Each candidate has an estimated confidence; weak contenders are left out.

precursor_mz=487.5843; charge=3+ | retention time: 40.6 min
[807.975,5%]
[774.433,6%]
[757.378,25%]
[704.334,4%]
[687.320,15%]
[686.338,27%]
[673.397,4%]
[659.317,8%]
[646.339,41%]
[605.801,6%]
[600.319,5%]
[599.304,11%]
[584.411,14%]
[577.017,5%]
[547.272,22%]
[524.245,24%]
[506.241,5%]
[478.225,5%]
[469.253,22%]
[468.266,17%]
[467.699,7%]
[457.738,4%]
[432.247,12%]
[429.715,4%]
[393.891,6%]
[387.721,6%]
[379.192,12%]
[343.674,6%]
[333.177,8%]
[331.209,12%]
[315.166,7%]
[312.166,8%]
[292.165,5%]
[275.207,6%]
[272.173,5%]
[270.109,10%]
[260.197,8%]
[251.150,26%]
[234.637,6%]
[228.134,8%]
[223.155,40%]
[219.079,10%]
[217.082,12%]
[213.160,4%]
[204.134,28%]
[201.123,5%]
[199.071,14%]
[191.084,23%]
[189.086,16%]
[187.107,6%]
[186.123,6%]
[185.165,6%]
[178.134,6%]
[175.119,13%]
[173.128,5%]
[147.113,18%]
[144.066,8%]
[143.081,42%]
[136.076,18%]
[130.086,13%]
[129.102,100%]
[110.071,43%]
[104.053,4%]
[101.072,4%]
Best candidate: HIGTDYKVDVEGK
Confidence: 99%
Share of listed intensity explained: 58%
Source protein: Chaperone protein DnaK (dnaK, A0ABN3ZBE7)
Protein's organism: Bacillus atrophaeus
Order not fixed by the main ion series: H1-I2, G3-D5
What each peak is: imm H 110.071; y(1)-18 129.102; y(1)-17 130.086; imm Y 136.076; y(1) 147.113; y(2)-18 186.123; y(2)-17 187.107; internal TD-28 189.086; internal TD-18 199.071; y(2) 204.134; internal TD 217.082; a(2) 223.155; b(2) 251.150; internal YK 292.165; y(3)-18 315.166; y(3) 333.177; y(7)^2 387.721; y(4) 432.247; b(8)^2 457.738; y(8)^2 469.253; b(5)-18 506.241; b(5) 524.245; y(5) 547.272; y(11)^2 605.801; y(6) 646.339; y(7) 774.433

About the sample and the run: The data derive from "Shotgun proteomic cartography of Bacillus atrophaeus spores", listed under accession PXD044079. The sample was sourced from Bacillus atrophaeus ATCC 9372. Peptides were generated by digestion with trypsin. The mass spectrometer was Q Exactive HF.